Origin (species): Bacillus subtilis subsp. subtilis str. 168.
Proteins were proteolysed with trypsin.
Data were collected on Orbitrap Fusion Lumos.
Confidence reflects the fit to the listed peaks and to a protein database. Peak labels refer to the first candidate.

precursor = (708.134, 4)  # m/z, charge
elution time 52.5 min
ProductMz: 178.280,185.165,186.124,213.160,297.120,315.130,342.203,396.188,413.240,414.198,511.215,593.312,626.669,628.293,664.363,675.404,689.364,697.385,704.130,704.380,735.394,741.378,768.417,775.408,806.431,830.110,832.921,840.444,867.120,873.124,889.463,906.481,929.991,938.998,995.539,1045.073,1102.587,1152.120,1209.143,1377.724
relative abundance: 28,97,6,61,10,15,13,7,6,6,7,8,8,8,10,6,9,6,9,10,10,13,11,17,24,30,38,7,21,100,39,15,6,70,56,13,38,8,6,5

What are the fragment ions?
675.404 → y6
1377.724 → y13
689.364 → y13(2+)
775.408 → y15(2+)
832.921 → y16(2+)
889.463 → y17(2+)
593.312 → y17(3+)
938.998 → y18(2+)
995.539 → y19(2+)
1045.073 → y20(2+)
1102.587 → y21(2+)
735.394 → y21(3+)
1152.120 → y22(2+)
768.417 → y22(3+)
1209.143 → y23(2+)
806.431 → y23(3+)
830.110 → y24(3+)
873.124 → y25(3+)
213.160 → b2
342.203 → b3
413.240 → b4
741.378 → b7
840.444 → b8
929.991 → y18-H2O(2+)
185.165 → a2
297.120 → internal EAN-H2O
315.130 → internal EAN
414.198 → internal VEAN

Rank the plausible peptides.
LVEANVDVIVIDTAHGHSQGVLNTVTK [very high, 99%]